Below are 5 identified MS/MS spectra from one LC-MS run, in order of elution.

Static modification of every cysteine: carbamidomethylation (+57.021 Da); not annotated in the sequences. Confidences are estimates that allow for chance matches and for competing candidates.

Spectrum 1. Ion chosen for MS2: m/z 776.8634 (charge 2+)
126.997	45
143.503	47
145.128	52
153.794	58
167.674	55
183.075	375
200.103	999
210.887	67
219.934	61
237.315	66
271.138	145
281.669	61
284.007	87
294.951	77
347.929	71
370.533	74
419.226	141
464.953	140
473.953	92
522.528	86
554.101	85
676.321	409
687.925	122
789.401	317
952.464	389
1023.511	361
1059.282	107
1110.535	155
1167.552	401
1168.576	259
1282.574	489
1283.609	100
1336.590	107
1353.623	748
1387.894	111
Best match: AQADGSAYIEQGNTK (confident)
Error: -2.7 ppm
Annotated peaks:
200.103: b2
1353.623: y13
1282.574: y12
676.321: y6
1167.552: y11
952.464: y8
183.075: b2-NH3
1023.511: y9
789.401: y7
1110.535: y10
271.138: b3
419.226: y4
1336.590: y13-NH3

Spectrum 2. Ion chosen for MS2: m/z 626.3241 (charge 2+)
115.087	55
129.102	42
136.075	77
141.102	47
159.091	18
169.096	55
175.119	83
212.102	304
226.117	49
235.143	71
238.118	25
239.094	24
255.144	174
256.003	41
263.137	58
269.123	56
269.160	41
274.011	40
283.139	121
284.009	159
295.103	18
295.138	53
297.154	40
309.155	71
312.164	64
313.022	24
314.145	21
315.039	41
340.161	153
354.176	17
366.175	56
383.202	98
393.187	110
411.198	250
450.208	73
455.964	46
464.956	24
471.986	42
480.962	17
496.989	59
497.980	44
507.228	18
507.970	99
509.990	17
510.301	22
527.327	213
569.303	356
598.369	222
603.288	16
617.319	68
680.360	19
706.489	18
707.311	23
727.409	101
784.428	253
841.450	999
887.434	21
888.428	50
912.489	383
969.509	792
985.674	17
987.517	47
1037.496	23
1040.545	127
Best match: GGPAGAGGEAPAALR (confident)
Error: -2.5 ppm
Annotated peaks:
841.450: y9
969.509: y11
912.489: y10
569.303: y13^2
212.102: b3
784.428: y8
411.198: b6
598.369: y6
527.327: y5
255.144: a4
340.161: b5
1040.545: y12
283.139: b4
393.187: b6-H2O
727.409: y7
383.202: a6
175.119: y1
450.208: b7-H2O
617.319: precursor-H2O^2
312.164: a5
169.096: internal PA
226.117: internal GPA
141.102: internal PA-CO
297.154: internal PAGA
707.311: b10-H2O
510.301: y5-NH3
507.228: b8-H2O
354.176: internal PAGAG

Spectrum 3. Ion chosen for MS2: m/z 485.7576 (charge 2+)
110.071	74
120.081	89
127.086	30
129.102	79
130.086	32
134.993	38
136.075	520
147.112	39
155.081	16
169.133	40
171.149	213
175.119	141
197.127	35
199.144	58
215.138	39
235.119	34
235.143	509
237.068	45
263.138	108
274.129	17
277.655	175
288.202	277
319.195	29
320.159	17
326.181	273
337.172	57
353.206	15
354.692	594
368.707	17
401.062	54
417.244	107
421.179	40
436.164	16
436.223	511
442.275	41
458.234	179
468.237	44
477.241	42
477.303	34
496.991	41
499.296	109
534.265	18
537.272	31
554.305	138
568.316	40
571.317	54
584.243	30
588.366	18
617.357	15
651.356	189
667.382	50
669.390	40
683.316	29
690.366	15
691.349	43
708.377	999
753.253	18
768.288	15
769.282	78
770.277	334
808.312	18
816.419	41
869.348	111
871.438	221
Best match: VYGPHEIR (confident)
Error: -2.6 ppm
Annotated peaks:
708.377: y6
354.692: y6^2
136.075: imm Y
436.223: y7^2
235.143: a2
288.202: y2
326.181: y5^2
871.438: y7
651.356: y5
277.655: y4^2
175.119: y1
554.305: y4
263.138: b2
417.244: y3
110.071: imm H
691.349: y6-NH3
477.241: precursor-NH3^2
421.179: internal GPHE
235.119: internal PH
537.272: y4-NH3
127.086: internal GP-CO
683.316: b6
320.159: b3
155.081: internal GP
690.366: y6-H2O

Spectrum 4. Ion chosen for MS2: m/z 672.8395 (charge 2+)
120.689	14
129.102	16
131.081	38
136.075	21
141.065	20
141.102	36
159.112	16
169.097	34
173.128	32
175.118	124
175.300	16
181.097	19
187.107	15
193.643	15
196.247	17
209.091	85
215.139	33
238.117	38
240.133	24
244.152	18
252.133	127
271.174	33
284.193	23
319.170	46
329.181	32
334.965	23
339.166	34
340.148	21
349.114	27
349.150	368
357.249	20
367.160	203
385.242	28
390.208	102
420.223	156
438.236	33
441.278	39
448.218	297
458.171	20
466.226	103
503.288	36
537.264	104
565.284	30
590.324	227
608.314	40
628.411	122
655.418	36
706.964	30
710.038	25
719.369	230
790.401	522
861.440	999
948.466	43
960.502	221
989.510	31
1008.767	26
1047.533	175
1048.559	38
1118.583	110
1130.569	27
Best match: EPASVAAESLAGSR (confident)
Error: -2.7 ppm
Annotated peaks:
861.440: y9
790.401: y8
719.369: y7
590.324: y6
960.502: y10
367.160: b4-H2O
1047.533: y11
175.118: y1
1118.583: y12
537.264: b6-H2O
466.226: b5-H2O
390.208: y4
209.091: b2-H2O
319.170: y3
608.314: y13^2
503.288: y5
141.102: internal PA-CO
169.097: internal PA
329.181: internal ASVA
159.112: internal SV-CO
187.107: internal SV

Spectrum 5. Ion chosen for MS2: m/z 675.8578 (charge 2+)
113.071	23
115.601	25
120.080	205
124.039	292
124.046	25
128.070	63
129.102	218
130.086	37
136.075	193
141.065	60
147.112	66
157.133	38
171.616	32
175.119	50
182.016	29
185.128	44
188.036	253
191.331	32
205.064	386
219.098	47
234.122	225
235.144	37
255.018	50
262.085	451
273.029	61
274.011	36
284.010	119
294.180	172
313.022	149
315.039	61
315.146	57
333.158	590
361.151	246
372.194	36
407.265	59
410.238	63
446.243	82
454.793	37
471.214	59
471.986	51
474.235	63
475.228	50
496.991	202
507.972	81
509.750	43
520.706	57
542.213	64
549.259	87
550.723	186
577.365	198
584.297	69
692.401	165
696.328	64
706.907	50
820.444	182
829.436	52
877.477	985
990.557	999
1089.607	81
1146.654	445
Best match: GM(+15.99)GVIGQDGLLFK (confident)
Error: -0.2 ppm
Annotated peaks:
990.557: y9
877.477: y8
333.158: a4
262.085: b3
1146.654: y11
205.064: b2
361.151: b4
129.102: y1-H2O
120.080: imm F
577.365: y5
820.444: y7
294.180: y2
692.401: y6
446.243: a5
147.112: y1
474.235: b5
410.238: b5-CH4SO
141.065: b2-CH4SO
407.265: y3
130.086: y1-NH3

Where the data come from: Species: Homo sapiens. Fragmentation: HCD.